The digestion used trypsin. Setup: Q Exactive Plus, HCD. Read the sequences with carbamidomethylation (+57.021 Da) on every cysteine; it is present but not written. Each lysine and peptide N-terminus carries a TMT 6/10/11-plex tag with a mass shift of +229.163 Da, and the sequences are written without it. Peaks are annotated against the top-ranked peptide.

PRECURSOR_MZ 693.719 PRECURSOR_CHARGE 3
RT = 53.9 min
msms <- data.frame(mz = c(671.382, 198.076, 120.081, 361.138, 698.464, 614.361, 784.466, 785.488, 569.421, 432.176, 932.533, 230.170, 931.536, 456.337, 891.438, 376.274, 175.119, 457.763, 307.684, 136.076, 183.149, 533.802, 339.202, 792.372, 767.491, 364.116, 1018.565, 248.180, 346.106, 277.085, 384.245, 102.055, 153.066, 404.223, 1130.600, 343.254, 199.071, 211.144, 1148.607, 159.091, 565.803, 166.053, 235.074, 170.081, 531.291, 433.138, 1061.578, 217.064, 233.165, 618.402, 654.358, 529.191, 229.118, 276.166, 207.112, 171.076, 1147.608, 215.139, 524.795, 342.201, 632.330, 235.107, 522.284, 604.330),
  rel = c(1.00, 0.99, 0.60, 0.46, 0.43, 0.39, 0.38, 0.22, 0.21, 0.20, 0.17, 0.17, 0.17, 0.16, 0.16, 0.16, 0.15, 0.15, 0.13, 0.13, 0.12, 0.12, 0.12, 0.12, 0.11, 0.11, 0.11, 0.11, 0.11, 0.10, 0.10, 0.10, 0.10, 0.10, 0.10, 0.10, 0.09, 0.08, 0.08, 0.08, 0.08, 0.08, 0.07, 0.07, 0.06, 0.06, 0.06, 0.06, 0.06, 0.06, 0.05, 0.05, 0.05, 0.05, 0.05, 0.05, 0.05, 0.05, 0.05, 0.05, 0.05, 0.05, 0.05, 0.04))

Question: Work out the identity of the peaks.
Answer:
  175.119 y1
  276.166 y2
  404.223 y3
  614.361 y5
  307.684 y5++
  671.382 y6
  784.466 y7
  931.536 y8
  1018.565 y9
  1147.608 y10
  343.254 b1
  456.337 b2
  569.421 b3
  698.464 b4
  785.488 b5
  932.533 b6
  1061.578 b7
  1148.607 b8
  654.358 y6-NH3
  767.491 b5-H2O
  1130.600 b8-H2O
  183.149 int(PI-CO)
  207.112 int(SF-CO)
  211.144 int(PI)
  217.064 int(SM(ox)-H2O)
  235.074 int(SM(ox))
  235.107 int(SF)
  277.085 int(M(ox)E)
  339.202 int(PIQ)
  346.106 int(ESM(ox)-H2O)
  364.116 int(ESM(ox))
  102.055 E immonium
  120.081 F immonium
  230.170 tag ion

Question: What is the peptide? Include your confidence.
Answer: LLLESM(ox)ESFLGPIQTR
Estimated confidence: 0.99
Next best: none found

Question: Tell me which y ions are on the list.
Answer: y1, y2, y3, y5, y6, y7, y8, y9 and y10.

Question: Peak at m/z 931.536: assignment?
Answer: m/z: 931.536 | Ion: y8 | Description: the last 8 residues (FLGPIQTR), charge 1+

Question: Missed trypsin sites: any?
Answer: Missed sites: 0.

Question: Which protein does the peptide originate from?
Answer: Tryptophan--tRNA ligase (trpS, A0A6P1ZBC1), residues 275 to 290.